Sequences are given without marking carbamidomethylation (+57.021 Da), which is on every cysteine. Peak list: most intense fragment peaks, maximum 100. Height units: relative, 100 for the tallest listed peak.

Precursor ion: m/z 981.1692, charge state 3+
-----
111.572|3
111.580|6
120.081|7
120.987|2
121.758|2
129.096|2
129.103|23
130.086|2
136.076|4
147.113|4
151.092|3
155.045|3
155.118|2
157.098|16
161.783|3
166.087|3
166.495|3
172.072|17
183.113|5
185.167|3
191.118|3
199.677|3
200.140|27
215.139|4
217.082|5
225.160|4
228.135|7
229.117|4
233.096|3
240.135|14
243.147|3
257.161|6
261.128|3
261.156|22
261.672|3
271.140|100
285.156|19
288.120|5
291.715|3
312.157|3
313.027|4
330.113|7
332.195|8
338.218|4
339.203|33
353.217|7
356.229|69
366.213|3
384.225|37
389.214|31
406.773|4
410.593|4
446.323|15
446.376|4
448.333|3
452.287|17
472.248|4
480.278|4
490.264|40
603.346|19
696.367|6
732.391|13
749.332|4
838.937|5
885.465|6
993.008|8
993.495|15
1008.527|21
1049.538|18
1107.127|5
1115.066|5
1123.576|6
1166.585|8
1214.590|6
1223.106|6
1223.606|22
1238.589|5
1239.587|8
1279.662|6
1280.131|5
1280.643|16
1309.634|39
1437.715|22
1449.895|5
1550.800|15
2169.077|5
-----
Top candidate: VGNIIDTMITDAFLKADDYIEITGAGGK - 99%
Matched intensity: 71%; Cleavages seen: 20 of 27
Peak assignments: 120.081 immonium F | 129.103 a2 | 130.086 y1-NH3 | 136.076 immonium Y | 147.113 y1 | 157.098 b2 | 172.072 int(GN) | 200.140 int(KA) | 215.139 int(IT) | 217.082 int(DT) | 228.135 int(NI) | 229.117 int(ID) | 233.096 int(TM) | 243.147 a3 | 261.156 y3 | 271.140 b3 | 285.156 int(GNI) | 288.120 int(TDA) | 332.195 y4 | 356.229 a4 | 366.213 b4-H2O | 384.225 b4 | 389.214 y5 | 472.248 y6-H2O | 480.278 b5-NH3 | 490.264 y6 | 603.346 y7 | 696.367 b7-NH3 | 732.391 y8 | 993.008 y19^2 | 1008.527 y10 | 1049.538 y20^2 | 1115.066 y21^2 | 1123.576 y11 | 1214.590 y23-NH3^2 | 1223.106 y23^2 | 1238.589 y12 | 1239.587 y12+i | 1279.662 y24^2 | 1309.634 y13 | 1437.715 y14 | 1550.800 y15

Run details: Species: Homo sapiens. Proteins were cut into peptides with trypsin. Dissociation method: HCD.